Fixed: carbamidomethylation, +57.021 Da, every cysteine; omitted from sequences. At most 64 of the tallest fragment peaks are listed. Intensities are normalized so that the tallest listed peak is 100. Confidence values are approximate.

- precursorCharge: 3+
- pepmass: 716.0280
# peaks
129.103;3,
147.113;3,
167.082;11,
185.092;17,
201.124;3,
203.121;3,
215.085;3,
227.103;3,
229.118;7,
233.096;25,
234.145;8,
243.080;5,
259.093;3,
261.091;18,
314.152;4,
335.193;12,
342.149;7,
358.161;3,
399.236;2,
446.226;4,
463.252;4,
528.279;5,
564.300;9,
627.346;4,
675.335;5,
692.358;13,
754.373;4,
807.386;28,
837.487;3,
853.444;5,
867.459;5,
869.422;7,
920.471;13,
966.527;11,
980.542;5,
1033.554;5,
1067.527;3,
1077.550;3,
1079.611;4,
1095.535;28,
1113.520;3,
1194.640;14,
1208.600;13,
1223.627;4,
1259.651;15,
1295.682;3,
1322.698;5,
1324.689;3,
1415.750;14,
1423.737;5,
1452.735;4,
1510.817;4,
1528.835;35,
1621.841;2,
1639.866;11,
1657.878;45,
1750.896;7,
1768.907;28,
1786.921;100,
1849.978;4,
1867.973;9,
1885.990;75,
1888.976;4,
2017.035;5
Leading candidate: EMVEELRPEIIN[+0.9840]QTQTSK [99%]
Modifications: deamidation on N12 | Chemical formula: C90H152N24O34S | Bond coverage: 16 of 17 | Taxon: Spodoptera frugiperda | Measured neutral mass: 2145.062 Da
Fragment ions: y1-H2O (129.10) | y1 (147.11) | int. VE-CO (201.12) | int. PE (227.10) | int. VE (229.12) | a2 (233.10) | y2 (234.15) | b2-H2O (243.08) | int. EE (259.09) | b2 (261.09) | y3 (335.19) | b3-H2O (342.15) | int. VEE (358.16) | int. ELR (399.24) | y4-NH3 (446.23) | y4 (463.25) | int. EELR (528.28) | y5 (564.30) | y6-NH3 (675.34) | y6 (692.36) | y7 (807.39) | b7-H2O (869.42) | y8 (920.47) | y9 (1033.55) | b9 (1113.52) | b10-H2O (1208.60) | y11 (1259.65) | y12 (1415.75) | y13-H2O (1510.82) | y13 (1528.84) | y14-H2O (1639.87) | y14 (1657.88) | y15-H2O (1768.91) | y15 (1786.92) | y16-H2O (1867.97) | y16 (1885.99) | y17 (2017.04)

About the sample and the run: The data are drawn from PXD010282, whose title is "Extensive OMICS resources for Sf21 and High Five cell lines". The study covers Spodoptera frugiperda and Trichoplusia ni. Recorded for this sample: strain: High Five; material: cells; extract: tryptic peptides, high pH reversed-phase prefractionated; method: MaxQuant Andromeda peak list, HCD FTMS. Digest: trypsin. Fragment peaks have been charge-reduced to 1+ wherever their charge could be determined.